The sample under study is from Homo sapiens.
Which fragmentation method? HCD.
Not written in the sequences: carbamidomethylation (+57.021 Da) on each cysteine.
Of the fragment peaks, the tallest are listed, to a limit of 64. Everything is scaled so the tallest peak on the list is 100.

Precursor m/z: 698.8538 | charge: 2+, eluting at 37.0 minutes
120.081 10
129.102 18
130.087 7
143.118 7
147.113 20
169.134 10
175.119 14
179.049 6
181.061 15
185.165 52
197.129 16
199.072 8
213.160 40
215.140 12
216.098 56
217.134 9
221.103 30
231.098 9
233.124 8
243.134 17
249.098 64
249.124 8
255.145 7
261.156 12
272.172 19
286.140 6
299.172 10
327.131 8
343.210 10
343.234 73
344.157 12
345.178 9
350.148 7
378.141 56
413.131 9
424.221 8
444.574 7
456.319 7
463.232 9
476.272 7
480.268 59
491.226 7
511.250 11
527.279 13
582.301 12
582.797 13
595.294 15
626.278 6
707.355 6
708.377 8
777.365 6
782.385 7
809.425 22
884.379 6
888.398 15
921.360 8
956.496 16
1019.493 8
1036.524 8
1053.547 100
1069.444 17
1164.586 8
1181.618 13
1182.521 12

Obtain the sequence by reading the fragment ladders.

The precursor has m/z 698.8538 and charge 2+, which gives a neutral mass of 1395.693 Da.

y series, reading in from the C-terminus, initial value water plus a proton (19.018):
y1 175.119: +156.101 = R
y2 272.172: +97.053 = P
y3 343.210: +71.038 = A
y4 480.268: +137.058 = H
y5 595.294: +115.026 = D
y6 708.377: +113.083 = L/I
y7 809.425: +101.048 = T
y8 956.496: +147.071 = F
y9 1053.547: +97.051 = P
Delta (MH+ - last y): 343.15 = unidentified residues

From the N-terminus, the b series, with one proton (1.007) as its origin:
b2 216.098: +215.091 = perhaps N + T, or Q + S (order unknown)
b3 344.157: +128.059 = Q

Together the steps give [215.091 Da]QPFTLDHAPR, with each open stretch written as its mass. Any L could be I.

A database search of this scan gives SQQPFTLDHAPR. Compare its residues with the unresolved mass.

SQ accounts for the 215.091 gap (calc. 215.091).
Total: 1395.690 Da calculated, 1395.693 Da from the precursor.

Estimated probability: 99%
Fragment matches: {"y9": 1053.547, "y4": 480.268, "b2": 216.098, "y7": 809.425, "y2": 272.172, "y8": 956.496, "y5": 595.294, "y1": 175.119, "y10-17^2": 582.797, "y9^2": 527.279, "b3": 344.157, "y10-18^2": 582.301, "immonium F": 120.081, "y3": 343.210, "y9-17": 1036.524, "y6": 708.377, "b3-17": 327.131, "y10-17": 1164.586, "b2-17": 199.072, "y2-17": 255.145}